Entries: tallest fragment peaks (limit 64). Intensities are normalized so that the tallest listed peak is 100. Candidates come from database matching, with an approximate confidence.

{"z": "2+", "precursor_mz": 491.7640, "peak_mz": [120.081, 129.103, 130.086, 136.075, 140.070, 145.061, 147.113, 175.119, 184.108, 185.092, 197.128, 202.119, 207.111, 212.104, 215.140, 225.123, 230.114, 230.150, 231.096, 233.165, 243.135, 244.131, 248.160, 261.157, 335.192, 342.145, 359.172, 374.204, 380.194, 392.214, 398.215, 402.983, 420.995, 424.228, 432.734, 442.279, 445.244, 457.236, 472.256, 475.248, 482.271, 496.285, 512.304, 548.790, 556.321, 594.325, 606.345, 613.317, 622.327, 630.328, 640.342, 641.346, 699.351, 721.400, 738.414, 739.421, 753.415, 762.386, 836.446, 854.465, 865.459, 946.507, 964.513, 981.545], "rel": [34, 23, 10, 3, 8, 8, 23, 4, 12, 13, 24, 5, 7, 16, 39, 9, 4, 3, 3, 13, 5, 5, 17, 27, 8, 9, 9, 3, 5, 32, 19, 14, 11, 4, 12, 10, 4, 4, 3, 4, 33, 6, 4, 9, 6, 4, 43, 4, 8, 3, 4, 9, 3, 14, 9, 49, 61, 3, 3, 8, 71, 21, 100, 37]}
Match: QTFITGSTK - near certain
Formula: C43H71N11O15
Precursor error: +0.3 ppm
Explained intensity: 32%
Bonds covered: 7 of 8
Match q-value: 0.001
Stretches of unproven order: I4-T5
Labelled peaks: 120.081 [imm F], 129.103 [y1-H2O], 130.086 [y1-NH3], 147.113 [y1], 202.119 [a2], 212.104 [b2-H2O], 230.114 [b2], 230.150 [y2-H2O], 248.160 [y2], 335.192 [y3], 359.172 [b3-H2O], 374.204 [y4-H2O], 392.214 [y4], 472.256 [b4-H2O], 475.248 [y5-H2O], 606.345 [y6], 630.328 [b6-H2O], 753.415 [y7], 836.446 [y8-H2O], 854.465 [y8]

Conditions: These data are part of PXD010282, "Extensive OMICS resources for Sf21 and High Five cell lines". Species listed for the study: Spodoptera frugiperda and Trichoplusia ni. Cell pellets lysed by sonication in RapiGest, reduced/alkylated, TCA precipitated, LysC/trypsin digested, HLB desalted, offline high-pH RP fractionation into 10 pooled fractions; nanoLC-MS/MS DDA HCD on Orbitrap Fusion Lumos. Sample details: strain: High Five; material: cells; extract: tryptic peptides, high pH reversed-phase prefractionated; method: MaxQuant Andromeda peak list, HCD FTMS. Cleavage enzyme: trypsin. Where isotope peaks gave a fragment's charge, it was converted to its singly charged m/z.